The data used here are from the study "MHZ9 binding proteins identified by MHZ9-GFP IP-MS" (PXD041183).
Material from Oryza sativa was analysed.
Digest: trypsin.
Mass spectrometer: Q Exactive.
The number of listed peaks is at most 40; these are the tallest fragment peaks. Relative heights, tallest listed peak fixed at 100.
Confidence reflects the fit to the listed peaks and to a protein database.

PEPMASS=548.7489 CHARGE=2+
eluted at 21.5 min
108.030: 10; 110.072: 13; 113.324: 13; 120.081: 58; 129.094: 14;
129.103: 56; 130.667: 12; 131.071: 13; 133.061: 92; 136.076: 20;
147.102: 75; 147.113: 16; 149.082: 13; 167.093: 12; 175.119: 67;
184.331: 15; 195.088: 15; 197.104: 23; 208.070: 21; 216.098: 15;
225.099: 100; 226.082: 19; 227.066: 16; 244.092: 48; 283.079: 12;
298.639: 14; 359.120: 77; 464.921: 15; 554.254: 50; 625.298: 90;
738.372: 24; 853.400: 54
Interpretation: DQDLAYTDR
Match confidence: high, 99%
Chemical formula: C45H69N13O19; Calculated mass: 1095.4833 Da; Precursor mass error: -0.0 ppm; Cleavages seen: 5 of 8; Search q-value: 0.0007
Assignments: 136.08 is imm Y; 175.12 is y1; 216.10 is a2; 226.08 is b2-H2O; 227.07 is b2-NH3; 244.09 is b2; 359.12 is b3; 554.25 is y4; 625.30 is y5; 738.37 is y6; 853.40 is y7